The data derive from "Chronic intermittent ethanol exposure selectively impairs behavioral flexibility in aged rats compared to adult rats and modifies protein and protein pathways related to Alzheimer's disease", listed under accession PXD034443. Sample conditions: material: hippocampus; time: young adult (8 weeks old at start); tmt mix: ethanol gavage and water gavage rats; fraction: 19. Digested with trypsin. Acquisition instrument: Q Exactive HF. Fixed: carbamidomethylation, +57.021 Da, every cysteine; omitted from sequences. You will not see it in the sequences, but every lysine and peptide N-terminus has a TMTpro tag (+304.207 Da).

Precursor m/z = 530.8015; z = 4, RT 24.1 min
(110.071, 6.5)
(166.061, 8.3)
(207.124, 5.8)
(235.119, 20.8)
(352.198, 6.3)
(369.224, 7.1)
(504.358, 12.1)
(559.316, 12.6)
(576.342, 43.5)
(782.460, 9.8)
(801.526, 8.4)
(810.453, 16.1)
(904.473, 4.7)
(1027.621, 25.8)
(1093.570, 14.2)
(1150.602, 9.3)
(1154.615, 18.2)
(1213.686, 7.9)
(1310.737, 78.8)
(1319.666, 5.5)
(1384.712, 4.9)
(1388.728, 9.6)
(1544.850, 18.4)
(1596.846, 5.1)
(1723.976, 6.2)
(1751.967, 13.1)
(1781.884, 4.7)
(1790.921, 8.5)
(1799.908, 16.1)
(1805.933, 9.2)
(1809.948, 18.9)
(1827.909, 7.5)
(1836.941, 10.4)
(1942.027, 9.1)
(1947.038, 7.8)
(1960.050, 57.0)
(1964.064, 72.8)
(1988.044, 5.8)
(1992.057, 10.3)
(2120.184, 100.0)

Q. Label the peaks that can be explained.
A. 2120.184 is precursor, 1310.737 is y9, 576.342 is b2, 1027.621 is y6, 1544.850 is y11, 810.453 is b4, 1093.570 is b7, 1751.967 is b10, 559.316 is b2-NH3, 782.460 is a4, 801.526 is y4, 1213.686 is y8, 369.224 is y3, 110.071 is Imm-H, 352.198 is y3-NH3, 1723.976 is a10, 1319.666 is b9

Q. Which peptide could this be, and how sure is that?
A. RDPHPGEPEKPPR, 99%

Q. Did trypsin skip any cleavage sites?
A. 1; cleavage was missed after R1.